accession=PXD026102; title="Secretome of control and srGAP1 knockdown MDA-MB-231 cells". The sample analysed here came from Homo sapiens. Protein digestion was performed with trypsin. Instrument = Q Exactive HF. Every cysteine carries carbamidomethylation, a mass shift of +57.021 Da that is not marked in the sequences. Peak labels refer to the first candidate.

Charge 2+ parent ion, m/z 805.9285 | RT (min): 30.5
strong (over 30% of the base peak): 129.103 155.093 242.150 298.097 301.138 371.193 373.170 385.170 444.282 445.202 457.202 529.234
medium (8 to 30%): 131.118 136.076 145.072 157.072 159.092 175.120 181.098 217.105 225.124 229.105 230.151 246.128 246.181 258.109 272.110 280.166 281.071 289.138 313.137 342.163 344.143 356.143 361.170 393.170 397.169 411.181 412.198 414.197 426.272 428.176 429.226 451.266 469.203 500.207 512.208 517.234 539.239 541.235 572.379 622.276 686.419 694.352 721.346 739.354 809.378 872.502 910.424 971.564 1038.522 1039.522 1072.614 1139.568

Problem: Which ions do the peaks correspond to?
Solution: b2 at 298.097 | y4 at 444.282 | y1-H2O at 129.103 | b3-H2O at 393.170 | y2 at 246.181 | b6 at 739.354 | b6-H2O at 721.346 | y7 at 872.502 | b5-H2O at 622.276 | y4-H2O at 426.272 | b3 at 411.181 | b4 at 539.239 | Imm-W at 159.092 | y5 at 572.379 | y9 at 1072.614 | int. WNK at 429.226 | y8 at 971.564 | y6 at 686.419

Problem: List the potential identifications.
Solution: HCLQTVWNKPTVK (very high)

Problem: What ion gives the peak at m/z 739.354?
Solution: The identity of the m/z 739.354 peak is b6: the first 6 residues (HCLQTV), charge 1+.

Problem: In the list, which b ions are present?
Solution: b2, b3, b4 and b6.

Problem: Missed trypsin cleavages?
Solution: Count: 0.

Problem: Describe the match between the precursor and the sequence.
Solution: Compared with the calculated m/z (805.9272), the error amounts to +1.6 ppm.